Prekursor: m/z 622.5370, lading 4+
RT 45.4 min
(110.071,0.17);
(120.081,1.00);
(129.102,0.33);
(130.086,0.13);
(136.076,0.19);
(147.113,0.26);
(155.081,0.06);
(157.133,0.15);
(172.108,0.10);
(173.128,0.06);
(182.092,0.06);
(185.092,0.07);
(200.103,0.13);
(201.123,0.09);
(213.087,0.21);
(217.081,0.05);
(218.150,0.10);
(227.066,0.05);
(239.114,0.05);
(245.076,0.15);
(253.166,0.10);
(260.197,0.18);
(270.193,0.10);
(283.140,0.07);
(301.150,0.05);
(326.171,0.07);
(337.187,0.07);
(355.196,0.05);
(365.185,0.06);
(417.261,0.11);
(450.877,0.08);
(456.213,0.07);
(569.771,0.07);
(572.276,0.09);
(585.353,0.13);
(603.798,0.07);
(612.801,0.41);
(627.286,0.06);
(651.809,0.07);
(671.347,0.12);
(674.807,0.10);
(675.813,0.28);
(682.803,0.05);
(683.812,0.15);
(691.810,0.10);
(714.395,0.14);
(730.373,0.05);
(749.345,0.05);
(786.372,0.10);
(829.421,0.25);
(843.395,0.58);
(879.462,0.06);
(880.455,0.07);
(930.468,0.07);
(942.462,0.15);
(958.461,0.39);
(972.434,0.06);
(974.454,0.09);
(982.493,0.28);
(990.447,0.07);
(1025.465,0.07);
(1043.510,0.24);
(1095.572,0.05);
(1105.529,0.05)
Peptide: LRFPAEDEFPDLSSH(ox)NNHM(ox)AK, probability 0.25; else LRFPAEDEFPDLSSHNNH(ox)M(ox)AK, probability 0.25; else LRFPAEDEFP(ox)DLSSHNNHM(ox)AK, probability 0.20; else another sequence or form, probability 0.30
These differ only in where the modification sits.
Observed mass: 2486.119 Da
Assigned peaks (first sequence): 110.071 (immonium H), 120.081 (immonium F), 129.102 (y1-H2O+), 130.086 (y1-NH3+), 147.113 (y1+), 201.123 (y2-NH3+), 218.150 (y2+), 253.166 (b2-NH3+), 270.193 (b2+), 326.171 (internal PDL), 365.185 (y3+), 417.261 (b3+), 585.353 (b5+), 682.803 (y12-H2O++), 691.810 (y12++), 714.395 (b6+), 829.421 (b7+), 930.468 (a8+), 958.461 (b8+), 1105.529 (b9+)

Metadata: The study's record names Homo sapiens and Mus musculus. Recorded for this sample: strain: C57BL/6; material: cerebellum; genotype: wild type; extract: whole tissue lysate (8 M urea); method: Orbitrap Exploris 480. Enzyme: trypsin. Fragmented by HCD.